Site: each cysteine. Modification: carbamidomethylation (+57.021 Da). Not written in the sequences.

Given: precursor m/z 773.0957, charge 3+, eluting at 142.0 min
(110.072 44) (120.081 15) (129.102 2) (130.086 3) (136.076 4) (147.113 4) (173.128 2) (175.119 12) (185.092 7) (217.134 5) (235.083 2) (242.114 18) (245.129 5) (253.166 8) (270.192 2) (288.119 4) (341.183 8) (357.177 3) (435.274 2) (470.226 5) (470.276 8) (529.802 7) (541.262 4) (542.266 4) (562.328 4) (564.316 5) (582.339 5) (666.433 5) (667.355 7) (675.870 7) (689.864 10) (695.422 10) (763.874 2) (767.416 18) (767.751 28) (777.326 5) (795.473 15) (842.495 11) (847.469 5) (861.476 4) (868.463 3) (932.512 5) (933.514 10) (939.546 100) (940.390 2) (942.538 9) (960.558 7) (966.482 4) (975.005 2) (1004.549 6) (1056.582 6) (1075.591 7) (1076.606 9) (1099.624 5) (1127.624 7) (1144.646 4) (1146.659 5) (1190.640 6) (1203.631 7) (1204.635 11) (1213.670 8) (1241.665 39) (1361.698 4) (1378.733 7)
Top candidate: IRVPSIEFNANHPFLFFIR
Conf.: confident
PTMs: none
Formula: C112H165N29O25
Theoretical neutral mass: 2316.2531 Da
Mass error: +5.2 ppm
Cleavages seen: 14 of 18
Source protein: Serpin B10 (SERPINB10, P48595)
Protein's organism: Homo sapiens
Stretches of unproven order: I1-R2, P4-I6, F17-I18
Fragment annotation:
m/z 110.072: immonium H
m/z 120.081: immonium F
m/z 175.119: y1
m/z 185.092: int(PS)
m/z 217.134: int(PF-28)
m/z 245.129: int(PF)
m/z 253.166: b2-17
m/z 270.192: b2
m/z 435.274: y3
m/z 470.276: y7^2+
m/z 564.316: b10^2+
m/z 582.339: y4
m/z 666.433: b6
m/z 689.864: b12^2+
m/z 695.422: y5
m/z 767.416: parent-17^3+
m/z 767.751: parent-17^3+ isotope
m/z 795.473: b7
m/z 842.495: y6
m/z 868.463: b15^2+
m/z 939.546: y7
m/z 942.538: b8
m/z 966.482: y16-17^2+
m/z 975.005: y16^2+
m/z 1056.582: b9
m/z 1076.606: y8
m/z 1099.624: a10
m/z 1127.624: b10
m/z 1190.640: y9
m/z 1213.670: a11
m/z 1241.665: b11
m/z 1361.698: b12-17
m/z 1378.733: b12

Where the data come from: Taxon: Homo sapiens. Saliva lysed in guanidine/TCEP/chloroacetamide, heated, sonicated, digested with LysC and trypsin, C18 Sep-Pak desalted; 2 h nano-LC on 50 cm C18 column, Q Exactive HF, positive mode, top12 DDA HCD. Sample details: material: stimulated saliva; extract: LysC and trypsin digest; method: nano-LC C18 reversed phase, Q Exactive HF, top12 DDA HCD. Proteins were cut into peptides with trypsin. Frag. method: HCD.